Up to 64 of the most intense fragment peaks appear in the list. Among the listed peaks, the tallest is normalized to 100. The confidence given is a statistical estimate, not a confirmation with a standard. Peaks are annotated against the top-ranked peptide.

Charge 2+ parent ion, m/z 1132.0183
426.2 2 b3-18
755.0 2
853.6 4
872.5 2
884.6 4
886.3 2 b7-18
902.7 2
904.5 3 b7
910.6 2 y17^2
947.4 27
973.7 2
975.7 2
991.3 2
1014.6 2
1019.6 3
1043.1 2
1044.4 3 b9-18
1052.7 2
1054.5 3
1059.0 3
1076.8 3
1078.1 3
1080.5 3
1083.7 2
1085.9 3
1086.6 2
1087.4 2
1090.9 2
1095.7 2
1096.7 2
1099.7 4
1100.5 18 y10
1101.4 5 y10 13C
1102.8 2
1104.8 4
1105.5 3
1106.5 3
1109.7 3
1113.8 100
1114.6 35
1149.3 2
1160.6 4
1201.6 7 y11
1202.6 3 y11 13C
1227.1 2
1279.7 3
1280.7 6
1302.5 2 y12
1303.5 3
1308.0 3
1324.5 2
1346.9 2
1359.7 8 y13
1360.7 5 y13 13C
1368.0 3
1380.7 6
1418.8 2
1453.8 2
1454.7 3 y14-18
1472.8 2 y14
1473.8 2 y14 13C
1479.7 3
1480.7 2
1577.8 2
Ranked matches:
* EQWMSELGTTPEGNADLTQR (prob. 90%)
Molecular formula: C94H147N27O36S | Calculated monoisotopic mass: 2262.0223 Da | Precursor error: -0.1 ppm | Share of listed intensity explained: 19% | Cleavages seen: 6 of 19 | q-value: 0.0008 | Protein: Uncharacterized protein (KP509_36G003400, A0A8T2QAA8) | Observed mass: 2262.022 Da | Residues whose order the peaks leave open: E1-W3, M4-E6, P11-R20

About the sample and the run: The sample is from Ceratopteris richardii. Conditions of this sample: run type: fraction series; material: frond extract; extract: native extract, size exclusion chromatography. The digestion used trypsin. Instrument for these spectra: Orbitrap Fusion. Fragment masses are of low resolution, good to about 0.5 m/z.